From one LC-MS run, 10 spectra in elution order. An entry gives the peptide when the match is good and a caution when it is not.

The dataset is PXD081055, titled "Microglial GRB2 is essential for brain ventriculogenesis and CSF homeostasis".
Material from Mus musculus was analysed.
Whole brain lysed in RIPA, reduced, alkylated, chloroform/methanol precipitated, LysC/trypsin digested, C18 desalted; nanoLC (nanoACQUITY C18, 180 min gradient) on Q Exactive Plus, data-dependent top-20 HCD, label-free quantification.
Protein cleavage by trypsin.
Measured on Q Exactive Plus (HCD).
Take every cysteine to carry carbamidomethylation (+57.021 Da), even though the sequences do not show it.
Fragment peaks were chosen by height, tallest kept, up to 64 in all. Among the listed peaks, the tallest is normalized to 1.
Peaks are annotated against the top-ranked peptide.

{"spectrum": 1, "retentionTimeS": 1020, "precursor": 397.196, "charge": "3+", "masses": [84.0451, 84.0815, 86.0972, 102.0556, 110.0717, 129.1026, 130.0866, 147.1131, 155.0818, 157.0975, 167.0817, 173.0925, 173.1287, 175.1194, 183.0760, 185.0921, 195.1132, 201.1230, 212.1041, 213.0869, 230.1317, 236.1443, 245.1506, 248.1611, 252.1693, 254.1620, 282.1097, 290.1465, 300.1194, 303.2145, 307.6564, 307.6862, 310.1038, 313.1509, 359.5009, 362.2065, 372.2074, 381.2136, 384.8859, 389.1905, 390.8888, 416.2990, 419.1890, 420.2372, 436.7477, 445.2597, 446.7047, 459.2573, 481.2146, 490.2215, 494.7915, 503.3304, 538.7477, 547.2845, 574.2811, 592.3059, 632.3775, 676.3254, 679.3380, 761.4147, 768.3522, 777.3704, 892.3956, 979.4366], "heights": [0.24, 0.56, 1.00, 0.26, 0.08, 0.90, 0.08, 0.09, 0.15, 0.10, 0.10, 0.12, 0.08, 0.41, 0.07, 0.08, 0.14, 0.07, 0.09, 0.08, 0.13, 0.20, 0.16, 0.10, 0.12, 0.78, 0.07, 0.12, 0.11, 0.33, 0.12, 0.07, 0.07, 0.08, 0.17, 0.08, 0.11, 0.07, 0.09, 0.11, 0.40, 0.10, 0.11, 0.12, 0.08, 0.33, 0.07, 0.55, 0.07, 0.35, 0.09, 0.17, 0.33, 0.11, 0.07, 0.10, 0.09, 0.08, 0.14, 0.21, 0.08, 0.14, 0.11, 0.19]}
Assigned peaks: imm E-H2O at 84.0451, imm K-NH3 at 84.0815, imm L/I at 86.0972, imm E at 102.0556, y1 at 175.1194, int(PSD-H2O) at 282.1097, y2 at 290.1465, int(PSD) at 300.1194, y9 3+ at 359.5009, y6 2+ at 389.1905, y3 at 419.1890, y7 2+ at 446.7047, y8-H2O 2+ at 481.2146, y8 2+ at 490.2215, y9 2+ at 538.7477, y4 at 547.2845, y5 at 676.3254, y6 at 777.3704, y7 at 892.3956, y8 at 979.4366
Rank 1: LPSDTEKEDR (prob. 0.99)
Precursor neutral mass: 1188.566 Da

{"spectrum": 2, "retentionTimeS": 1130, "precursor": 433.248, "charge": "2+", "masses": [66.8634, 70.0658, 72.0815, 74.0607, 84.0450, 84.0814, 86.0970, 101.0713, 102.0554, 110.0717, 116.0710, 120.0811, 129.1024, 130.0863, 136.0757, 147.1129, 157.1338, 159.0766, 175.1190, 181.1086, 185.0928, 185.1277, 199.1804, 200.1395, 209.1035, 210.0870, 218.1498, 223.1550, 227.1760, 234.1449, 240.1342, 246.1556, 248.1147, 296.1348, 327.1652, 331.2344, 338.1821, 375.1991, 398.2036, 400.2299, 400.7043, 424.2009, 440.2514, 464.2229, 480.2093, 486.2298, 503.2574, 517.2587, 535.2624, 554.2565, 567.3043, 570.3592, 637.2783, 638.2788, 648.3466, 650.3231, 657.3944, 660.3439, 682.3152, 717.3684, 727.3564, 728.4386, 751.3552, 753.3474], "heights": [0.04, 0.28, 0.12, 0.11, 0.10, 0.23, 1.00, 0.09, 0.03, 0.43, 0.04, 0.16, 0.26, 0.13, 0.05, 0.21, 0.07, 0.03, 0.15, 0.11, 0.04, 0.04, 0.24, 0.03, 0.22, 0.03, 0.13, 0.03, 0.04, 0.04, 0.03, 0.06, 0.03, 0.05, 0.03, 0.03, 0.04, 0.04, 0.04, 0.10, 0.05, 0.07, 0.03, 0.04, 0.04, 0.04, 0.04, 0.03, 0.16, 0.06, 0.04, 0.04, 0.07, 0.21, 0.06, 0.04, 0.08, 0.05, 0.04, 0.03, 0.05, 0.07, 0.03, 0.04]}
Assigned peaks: imm P at 70.0658, imm K-NH3 at 84.0814, imm L/I at 86.0970, imm H at 110.0717, y1-H2O at 129.1024, y1-NH3 at 130.0863, y1 at 147.1129, int(AL-CO) at 157.1338, int(AS) at 159.0766, a2 at 181.1086, int(SP) at 185.0928, int(AL) at 185.1277, y2-H2O at 200.1395, b2 at 209.1035, y2 at 218.1498, int(PAA) at 240.1342, b3 at 296.1348, int(ASPA) at 327.1652, y3 at 331.2344, b5 at 464.2229, b6 at 535.2624, y6 at 570.3592, b7 at 648.3466, y7 at 657.3944
Rank 1: HASPAALAK (prob. 0.99)
Precursor neutral mass: 864.481 Da

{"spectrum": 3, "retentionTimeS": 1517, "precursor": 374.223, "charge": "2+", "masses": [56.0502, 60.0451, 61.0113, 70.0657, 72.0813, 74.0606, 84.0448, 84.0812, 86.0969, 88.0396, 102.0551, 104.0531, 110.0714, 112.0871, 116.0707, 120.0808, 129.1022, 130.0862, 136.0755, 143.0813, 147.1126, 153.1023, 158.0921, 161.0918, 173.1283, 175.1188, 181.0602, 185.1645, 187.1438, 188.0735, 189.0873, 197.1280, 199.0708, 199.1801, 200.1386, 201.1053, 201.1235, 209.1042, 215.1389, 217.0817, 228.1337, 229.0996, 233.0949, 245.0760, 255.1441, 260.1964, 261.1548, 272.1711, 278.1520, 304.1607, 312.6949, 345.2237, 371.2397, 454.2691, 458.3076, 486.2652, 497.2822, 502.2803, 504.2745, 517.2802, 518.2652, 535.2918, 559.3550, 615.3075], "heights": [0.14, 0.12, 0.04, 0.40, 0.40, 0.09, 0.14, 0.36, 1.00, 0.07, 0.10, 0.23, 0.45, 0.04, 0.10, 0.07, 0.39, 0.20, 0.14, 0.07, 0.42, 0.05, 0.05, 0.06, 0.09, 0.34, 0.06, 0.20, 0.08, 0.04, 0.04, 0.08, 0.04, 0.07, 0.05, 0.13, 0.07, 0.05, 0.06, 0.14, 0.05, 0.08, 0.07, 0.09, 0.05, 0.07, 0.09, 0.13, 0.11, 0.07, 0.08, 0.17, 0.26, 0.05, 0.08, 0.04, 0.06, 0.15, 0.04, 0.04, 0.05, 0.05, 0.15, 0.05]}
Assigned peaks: a1 at 60.0451, imm V at 72.0813, imm T at 74.0606, imm L/I at 86.0969, imm R-NH3 at 112.0871, y1-NH3 at 158.0921, a2 at 161.0918, y1 at 175.1188, b2 at 189.0873, y3 at 345.2237, y4 at 458.3076, y5 at 559.3550
Rank 1: STTIAVR (prob. 0.95)
Precursor neutral mass: 746.431 Da

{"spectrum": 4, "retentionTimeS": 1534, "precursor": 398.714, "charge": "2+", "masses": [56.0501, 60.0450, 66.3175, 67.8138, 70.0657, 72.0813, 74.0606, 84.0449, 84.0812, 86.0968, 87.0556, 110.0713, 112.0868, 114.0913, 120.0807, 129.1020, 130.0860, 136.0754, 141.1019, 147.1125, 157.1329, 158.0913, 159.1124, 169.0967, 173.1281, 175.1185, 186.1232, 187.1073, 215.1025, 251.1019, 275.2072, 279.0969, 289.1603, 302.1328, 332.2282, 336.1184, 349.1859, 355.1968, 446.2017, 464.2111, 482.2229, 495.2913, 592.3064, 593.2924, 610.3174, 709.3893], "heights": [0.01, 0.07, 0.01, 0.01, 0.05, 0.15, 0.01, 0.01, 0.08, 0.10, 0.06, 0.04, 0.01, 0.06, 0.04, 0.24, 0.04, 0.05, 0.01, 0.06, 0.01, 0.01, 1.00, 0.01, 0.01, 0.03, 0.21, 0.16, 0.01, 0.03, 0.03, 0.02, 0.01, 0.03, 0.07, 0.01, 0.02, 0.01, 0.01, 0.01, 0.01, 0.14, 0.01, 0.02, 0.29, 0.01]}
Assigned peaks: a1 at 60.0450, imm T at 74.0606, imm E-H2O at 84.0449, imm K-NH3 at 84.0812, imm F at 120.0807, y1-H2O at 129.1020, y1-NH3 at 130.0860, y1 at 147.1125, y2-H2O at 186.1232, y2-NH3 at 187.1073, y3 at 332.2282, y6 2+ at 355.1968, b5 at 593.2924, y6 at 709.3893
Rank 1: SFTEKGK (prob. 0.65); or something unlisted (prob. 0.35)
Precursor neutral mass: 795.413 Da

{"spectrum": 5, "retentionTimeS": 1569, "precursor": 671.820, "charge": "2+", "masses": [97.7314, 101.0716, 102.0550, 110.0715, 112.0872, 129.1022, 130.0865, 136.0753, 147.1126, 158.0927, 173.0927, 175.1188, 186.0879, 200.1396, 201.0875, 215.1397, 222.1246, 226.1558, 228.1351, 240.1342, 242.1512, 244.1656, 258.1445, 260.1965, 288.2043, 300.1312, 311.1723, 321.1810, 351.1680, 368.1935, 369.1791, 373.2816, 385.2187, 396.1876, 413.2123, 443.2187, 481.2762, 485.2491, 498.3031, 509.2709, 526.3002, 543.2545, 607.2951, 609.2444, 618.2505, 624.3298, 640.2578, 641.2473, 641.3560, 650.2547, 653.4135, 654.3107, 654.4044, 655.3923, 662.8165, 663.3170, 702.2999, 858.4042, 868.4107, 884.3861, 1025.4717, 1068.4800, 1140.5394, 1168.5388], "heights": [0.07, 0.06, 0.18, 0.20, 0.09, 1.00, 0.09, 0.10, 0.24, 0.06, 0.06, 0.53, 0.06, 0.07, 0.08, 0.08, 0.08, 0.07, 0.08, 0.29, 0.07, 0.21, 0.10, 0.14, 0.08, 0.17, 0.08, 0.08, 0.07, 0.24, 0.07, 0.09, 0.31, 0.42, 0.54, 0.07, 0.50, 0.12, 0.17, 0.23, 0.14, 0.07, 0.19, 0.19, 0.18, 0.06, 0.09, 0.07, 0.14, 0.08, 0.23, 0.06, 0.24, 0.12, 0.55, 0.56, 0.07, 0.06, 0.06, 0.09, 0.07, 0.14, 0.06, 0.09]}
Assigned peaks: a1 at 102.0550, imm R-NH3 at 112.0872, imm Y at 136.0753, y1-NH3 at 158.0927, y1 at 175.1188, b2-H2O at 240.1342, b2 at 258.1445, b3-H2O at 311.1723, y6 2+ at 443.2187, y3 at 485.2491, y8 2+ at 543.2545, y9 2+ at 607.2951, y4-NH3 at 624.3298, y4 at 641.3560, parent-H2O 2+ at 662.8165, parent-NH3 2+ at 663.3170, b6 at 702.2999, b7 at 858.4042, y6-NH3 at 868.4107, y8-NH3 at 1068.4800, a9 at 1140.5394, b9 at 1168.5388
Rank 1: EKAEEDRYFR (prob. 0.99)
Precursor neutral mass: 1341.625 Da

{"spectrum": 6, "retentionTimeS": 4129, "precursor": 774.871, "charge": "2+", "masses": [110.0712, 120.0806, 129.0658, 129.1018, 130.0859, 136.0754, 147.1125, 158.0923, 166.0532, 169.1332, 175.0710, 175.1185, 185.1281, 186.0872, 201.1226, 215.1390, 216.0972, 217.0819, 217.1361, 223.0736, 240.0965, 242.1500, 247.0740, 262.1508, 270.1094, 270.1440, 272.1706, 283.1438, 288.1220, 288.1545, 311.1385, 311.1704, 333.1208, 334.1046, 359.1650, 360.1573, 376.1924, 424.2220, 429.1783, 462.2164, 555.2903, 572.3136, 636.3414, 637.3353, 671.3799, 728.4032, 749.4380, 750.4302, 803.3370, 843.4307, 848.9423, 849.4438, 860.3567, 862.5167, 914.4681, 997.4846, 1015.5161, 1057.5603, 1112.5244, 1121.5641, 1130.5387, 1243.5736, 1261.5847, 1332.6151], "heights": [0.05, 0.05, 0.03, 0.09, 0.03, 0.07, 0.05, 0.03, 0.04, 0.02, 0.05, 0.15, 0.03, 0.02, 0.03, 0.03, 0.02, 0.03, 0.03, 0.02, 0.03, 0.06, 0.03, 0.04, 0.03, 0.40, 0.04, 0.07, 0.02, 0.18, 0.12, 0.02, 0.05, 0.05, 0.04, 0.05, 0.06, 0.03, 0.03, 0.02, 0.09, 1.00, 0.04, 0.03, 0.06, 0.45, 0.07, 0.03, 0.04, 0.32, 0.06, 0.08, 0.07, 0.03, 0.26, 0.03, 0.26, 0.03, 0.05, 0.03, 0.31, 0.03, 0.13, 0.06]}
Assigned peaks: y1-NH3 at 158.0923, b2 at 175.0710, y1 at 175.1185, int(SL) at 201.1226, int(DT) at 217.0819, int(MD) at 247.0740, y2 at 262.1508, b3-H2O at 270.1440, b3 at 288.1545, int(PVN) at 311.1704, y3-NH3 at 359.1650, int(LMD) at 360.1573, y3 at 376.1924, y5-NH3 at 555.2903, y5 at 572.3136, y6 at 671.3799, y7 at 728.4032, y8 at 843.4307, y9 at 914.4681, y10 at 1015.5161, y11-H2O at 1112.5244, y11 at 1130.5387, y12-H2O at 1243.5736, y12 at 1261.5847
Rank 1: SSLMDTADGVPVNSR (prob. 0.99)
Precursor neutral mass: 1547.727 Da

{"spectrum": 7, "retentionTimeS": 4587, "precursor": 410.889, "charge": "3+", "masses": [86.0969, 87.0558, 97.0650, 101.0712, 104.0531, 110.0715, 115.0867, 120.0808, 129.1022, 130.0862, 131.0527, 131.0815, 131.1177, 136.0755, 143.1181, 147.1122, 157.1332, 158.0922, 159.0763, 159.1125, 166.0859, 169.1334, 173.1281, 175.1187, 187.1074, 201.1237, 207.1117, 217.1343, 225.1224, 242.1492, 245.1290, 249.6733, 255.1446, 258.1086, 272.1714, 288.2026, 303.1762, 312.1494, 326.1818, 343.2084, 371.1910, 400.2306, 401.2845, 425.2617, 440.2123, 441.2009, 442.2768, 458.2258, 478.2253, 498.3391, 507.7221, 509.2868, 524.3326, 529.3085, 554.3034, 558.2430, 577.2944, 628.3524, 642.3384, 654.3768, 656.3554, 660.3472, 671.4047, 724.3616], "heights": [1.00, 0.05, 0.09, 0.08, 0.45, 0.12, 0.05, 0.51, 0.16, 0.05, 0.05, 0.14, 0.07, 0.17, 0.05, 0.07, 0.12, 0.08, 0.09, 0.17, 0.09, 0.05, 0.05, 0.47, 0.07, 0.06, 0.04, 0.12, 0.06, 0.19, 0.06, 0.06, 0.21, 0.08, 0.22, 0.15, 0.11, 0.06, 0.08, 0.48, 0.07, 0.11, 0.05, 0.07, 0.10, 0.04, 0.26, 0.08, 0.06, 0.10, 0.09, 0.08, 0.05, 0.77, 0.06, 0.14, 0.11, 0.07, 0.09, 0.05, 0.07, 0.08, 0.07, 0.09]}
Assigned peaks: imm L/I at 86.0969, imm Q at 101.0712, imm M at 104.0531, y1-NH3 at 158.0922, int(SV-CO) at 159.1125, int(SL-CO) at 173.1281, y1 at 175.1187, int(SV) at 187.1074, int(SL) at 201.1237, b2-NH3 at 225.1224, b2 at 242.1492, y2-NH3 at 255.1446, int(QE) at 258.1086, y2 at 272.1714, y3-NH3 at 326.1818, y3 at 343.2084, b3 at 371.1910, b4-H2O at 440.2123, b4-NH3 at 441.2009, y4 at 442.2768, b4 at 458.2258, y5 at 529.3085, y6-H2O at 642.3384, y6 at 660.3472
Rank 1: LQESLMSVAPR (prob. 0.99)
Precursor neutral mass: 1229.645 Da

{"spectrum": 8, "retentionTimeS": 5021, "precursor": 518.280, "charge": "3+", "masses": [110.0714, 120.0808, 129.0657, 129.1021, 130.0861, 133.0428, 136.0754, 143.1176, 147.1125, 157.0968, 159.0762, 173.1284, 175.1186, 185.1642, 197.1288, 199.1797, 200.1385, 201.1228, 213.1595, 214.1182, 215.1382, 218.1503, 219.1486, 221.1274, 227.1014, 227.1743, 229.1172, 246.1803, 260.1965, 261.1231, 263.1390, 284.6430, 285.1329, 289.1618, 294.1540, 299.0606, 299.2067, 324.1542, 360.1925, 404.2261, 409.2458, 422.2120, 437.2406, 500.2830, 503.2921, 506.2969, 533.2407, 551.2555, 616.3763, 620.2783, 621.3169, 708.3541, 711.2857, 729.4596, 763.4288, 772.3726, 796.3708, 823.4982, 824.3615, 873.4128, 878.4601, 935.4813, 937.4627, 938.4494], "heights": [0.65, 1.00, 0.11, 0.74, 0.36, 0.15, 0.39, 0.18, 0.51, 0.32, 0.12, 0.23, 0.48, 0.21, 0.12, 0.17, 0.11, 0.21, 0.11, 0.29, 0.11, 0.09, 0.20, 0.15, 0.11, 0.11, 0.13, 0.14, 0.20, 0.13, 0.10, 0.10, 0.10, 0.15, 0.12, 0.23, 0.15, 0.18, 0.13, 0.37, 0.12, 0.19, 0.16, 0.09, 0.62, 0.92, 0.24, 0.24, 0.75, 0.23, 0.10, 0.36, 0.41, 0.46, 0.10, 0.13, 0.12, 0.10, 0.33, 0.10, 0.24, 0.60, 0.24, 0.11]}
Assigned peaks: imm H at 110.0714, imm C(cam) at 133.0428, y1 at 175.1186, b3 at 294.1540, y3 at 404.2261, b4 at 422.2120, y4 at 503.2921, b5-H2O at 533.2407, b5 at 551.2555, y5 at 616.3763, b6 at 711.2857, y6 at 729.4596, a7 at 796.3708, b7 at 824.3615
Rank 1: HGVQECILLVTQR (prob. 0.99)
Precursor neutral mass: 1551.818 Da

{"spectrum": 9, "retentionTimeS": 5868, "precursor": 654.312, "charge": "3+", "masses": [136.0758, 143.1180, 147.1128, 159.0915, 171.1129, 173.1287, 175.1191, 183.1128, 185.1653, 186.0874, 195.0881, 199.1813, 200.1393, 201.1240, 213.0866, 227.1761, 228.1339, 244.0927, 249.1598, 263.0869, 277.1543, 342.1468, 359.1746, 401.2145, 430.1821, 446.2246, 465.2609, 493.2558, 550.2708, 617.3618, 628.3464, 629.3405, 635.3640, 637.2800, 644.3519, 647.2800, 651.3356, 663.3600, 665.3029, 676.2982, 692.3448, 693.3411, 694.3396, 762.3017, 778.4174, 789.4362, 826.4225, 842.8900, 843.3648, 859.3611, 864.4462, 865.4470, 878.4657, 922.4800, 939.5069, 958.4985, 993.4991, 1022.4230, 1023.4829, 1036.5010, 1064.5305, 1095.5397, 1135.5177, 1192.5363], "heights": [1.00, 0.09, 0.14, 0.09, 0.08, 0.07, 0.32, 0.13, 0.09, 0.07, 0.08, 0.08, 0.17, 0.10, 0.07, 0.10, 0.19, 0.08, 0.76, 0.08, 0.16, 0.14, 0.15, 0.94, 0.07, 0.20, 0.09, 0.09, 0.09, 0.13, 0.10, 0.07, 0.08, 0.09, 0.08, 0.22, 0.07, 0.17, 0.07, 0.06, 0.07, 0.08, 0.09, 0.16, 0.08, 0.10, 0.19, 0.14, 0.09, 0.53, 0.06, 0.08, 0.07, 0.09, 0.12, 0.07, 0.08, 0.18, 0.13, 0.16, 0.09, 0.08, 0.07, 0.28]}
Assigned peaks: imm Y at 136.0758, int(LG-CO) at 143.1180, int(LG) at 171.1129, y1 at 175.1191, int(AN) at 186.0874, int(GH) at 195.0881, int(NL-CO) at 200.1393, int(PD) at 213.0866, int(NL) at 228.1339, a2 at 249.1598, b2 at 277.1543, y3 at 401.2145, y7 2+ at 430.1821, y5 at 647.2800, y11 2+ at 665.3029, y6 at 762.3017, b8 at 826.4225, y15 2+ at 842.8900, y7 at 859.3611, b9-NH3 at 922.4800, b9 at 939.5069, y8 at 1022.4230, y9 at 1135.5177, y10 at 1192.5363
Rank 1: YIANLGHGLYPDMDPER (prob. 0.99)
Precursor neutral mass: 1959.914 Da

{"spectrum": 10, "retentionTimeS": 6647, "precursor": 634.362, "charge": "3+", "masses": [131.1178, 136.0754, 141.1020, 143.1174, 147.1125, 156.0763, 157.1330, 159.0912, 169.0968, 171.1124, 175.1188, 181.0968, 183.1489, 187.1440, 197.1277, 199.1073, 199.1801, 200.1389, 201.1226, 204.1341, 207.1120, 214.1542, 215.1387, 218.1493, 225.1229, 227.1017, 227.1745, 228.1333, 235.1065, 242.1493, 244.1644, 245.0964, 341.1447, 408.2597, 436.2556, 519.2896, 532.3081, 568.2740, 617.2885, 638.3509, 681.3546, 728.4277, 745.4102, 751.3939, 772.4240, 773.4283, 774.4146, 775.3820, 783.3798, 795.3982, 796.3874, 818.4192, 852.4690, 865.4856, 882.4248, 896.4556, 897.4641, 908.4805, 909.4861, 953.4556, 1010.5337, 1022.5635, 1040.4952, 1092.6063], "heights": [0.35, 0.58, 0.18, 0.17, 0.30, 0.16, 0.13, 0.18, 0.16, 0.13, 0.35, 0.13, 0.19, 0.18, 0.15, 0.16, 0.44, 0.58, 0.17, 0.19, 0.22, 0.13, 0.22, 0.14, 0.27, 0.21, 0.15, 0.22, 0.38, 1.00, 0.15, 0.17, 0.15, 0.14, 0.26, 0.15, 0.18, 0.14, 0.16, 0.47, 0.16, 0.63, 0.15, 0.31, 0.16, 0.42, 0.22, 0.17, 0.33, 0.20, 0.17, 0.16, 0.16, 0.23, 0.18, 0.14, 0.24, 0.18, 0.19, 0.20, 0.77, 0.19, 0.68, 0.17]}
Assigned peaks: imm Y at 136.0754, y1 at 147.1125, a2 at 199.1801, y2-H2O at 200.1389, y2-NH3 at 201.1226, y2 at 218.1493, b2 at 227.1745, int(PAGPI) at 436.2556, y6 at 638.3509, y8 at 852.4690, y10 at 1010.5337
Rank 1: LIPAGPITQGTTISAYVAK (prob. 0.90)
Precursor neutral mass: 1900.064 Da